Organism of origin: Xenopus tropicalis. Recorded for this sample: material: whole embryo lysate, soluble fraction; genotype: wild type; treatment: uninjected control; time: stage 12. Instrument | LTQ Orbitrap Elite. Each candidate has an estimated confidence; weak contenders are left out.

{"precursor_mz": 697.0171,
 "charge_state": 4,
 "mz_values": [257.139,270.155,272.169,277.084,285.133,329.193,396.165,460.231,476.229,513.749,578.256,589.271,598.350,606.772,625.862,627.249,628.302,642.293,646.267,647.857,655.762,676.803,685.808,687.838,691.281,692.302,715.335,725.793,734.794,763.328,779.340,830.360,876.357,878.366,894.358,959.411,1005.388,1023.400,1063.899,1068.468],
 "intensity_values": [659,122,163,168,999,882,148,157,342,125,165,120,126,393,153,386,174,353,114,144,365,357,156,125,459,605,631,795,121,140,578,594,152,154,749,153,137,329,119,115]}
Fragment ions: {"a2+": 257.14, "y2+": 272.17, "internal M(ox)E": 277.08, "b2+": 285.13, "y3+": 329.19, "b3-H2O+": 396.17, "y4+": 476.23, "b11-H3PO4++": 578.26, "b12-H3PO4++": 606.77, "b11++": 627.25, "y6-CH4SO+": 628.30, "b13-H3PO4++": 642.29, "b12++": 655.76, "b14-H3PO4++": 685.81, "b13++": 691.28, "y6+": 692.30, "y7-CH4SO+": 715.34, "b14-H2O++": 725.79, "b14++": 734.79, "y7+": 779.34, "y8-CH4SO+": 830.36, "y8-H2O+": 876.36, "y8+": 894.36, "y9-CH4SO+": 959.41, "y9-H2O+": 1005.39, "y9+": 1023.40, "y19++": 1063.90}
Sequences that fit:
1) HFESTGRAS(ph)AEGASM(ox)M(ox)EDSSEM(ox)GPR - 0.45
2) HFES(ph)TGRASAEGASM(ox)M(ox)EDSSEM(ox)GPR - 0.40
3) HFEST(ph)GRASAEGASM(ox)M(ox)EDSSEM(ox)GPR - 0.15
Too few site-determining ions to place the modification firmly.